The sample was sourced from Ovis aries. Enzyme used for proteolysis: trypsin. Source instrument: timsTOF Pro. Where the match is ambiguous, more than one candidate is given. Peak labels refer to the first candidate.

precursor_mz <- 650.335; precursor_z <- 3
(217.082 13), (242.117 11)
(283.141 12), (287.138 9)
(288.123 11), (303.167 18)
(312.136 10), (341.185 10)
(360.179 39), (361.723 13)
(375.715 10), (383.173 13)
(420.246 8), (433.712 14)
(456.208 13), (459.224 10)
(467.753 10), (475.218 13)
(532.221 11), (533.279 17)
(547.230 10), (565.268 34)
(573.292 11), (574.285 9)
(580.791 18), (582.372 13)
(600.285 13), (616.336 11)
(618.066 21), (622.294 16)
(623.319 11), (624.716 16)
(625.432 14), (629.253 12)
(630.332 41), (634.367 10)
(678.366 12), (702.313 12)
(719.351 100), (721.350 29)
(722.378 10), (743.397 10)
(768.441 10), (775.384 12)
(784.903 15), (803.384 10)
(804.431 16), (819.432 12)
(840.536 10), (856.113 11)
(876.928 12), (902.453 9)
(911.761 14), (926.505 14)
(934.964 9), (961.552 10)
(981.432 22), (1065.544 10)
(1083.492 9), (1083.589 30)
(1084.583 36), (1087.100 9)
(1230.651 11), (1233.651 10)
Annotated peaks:
242.117,b2
283.141,y4^2
287.138,y2-NH3
341.185,b3
360.179,y6^2
375.715,b7-H2O^2
433.712,y7^2
533.279,b10-H2O^2
565.268,y4
622.294,y5
702.313,y6-NH3
719.351,y6
768.441,b7
981.432,y8
1083.589,b10
1084.583,b10 iso1
1230.651,b11
Rank 1: (+42.01)-AQVLRGTVTDFPGFNER (confidence 0.99)
Chemical formula: C86H133N25O27
Calculated mass: 1947.9803 Da
Explained intensity: 39%
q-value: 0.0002
Order taken from the database: A1-Q2, L4-T7, V8-T9, F14-R17